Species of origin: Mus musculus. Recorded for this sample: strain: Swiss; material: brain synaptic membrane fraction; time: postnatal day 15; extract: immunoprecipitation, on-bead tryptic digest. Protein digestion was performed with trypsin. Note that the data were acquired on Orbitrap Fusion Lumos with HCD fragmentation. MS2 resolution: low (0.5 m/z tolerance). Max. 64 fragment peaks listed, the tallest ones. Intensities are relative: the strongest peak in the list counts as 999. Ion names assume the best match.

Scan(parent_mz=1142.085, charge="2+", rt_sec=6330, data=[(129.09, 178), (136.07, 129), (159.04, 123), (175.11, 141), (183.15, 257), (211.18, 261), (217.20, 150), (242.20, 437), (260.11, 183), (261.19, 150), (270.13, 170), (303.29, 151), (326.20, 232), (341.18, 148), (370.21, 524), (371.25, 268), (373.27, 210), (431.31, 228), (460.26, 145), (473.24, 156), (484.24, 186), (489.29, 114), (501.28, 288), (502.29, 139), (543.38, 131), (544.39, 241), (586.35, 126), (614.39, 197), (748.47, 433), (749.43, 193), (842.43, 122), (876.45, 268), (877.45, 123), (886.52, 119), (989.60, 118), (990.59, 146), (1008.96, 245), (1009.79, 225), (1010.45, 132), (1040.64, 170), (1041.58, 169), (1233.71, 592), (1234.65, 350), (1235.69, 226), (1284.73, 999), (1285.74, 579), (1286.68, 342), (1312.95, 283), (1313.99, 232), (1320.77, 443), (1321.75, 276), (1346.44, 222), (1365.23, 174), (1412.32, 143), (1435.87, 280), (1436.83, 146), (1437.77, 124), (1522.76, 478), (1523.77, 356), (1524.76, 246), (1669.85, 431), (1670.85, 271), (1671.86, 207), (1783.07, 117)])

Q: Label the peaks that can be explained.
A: [(1233.71, "y10+"), (370.21, "b3+"), (1522.76, "y13+"), (1320.77, "y11+"), (242.20, "b2+"), (748.47, "y6+"), (1669.85, "y14+"), (1523.77, "y13+ isotope"), (1234.65, "y10+ isotope"), (501.28, "b4+"), (1435.87, "y12+"), (1321.75, "y11+ isotope"), (1670.85, "y14+ isotope"), (876.45, "y7+"), (544.39, "y4+"), (431.31, "y3+"), (614.39, "b5+"), (749.43, "y6+ isotope"), (484.24, "b4-NH3+"), (473.24, "a4+"), (303.29, "y2+"), (1436.83, "y12+ isotope"), (175.11, "y1+"), (586.35, "a5+"), (877.45, "y7+ isotope"), (989.60, "y8+"), (1783.07, "y15+")]

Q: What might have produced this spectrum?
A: LQQMLFSDSPFLQGFLQQR, very strong

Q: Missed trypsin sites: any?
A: Zero.

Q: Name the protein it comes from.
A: Protein Aster-A (Gramd1a, Q8VEF1), residues 385 to 403.

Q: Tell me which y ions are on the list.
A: y1, y2, y3, y4, y6, y7, y8, y10, y11, y12, y13, y14 and y15.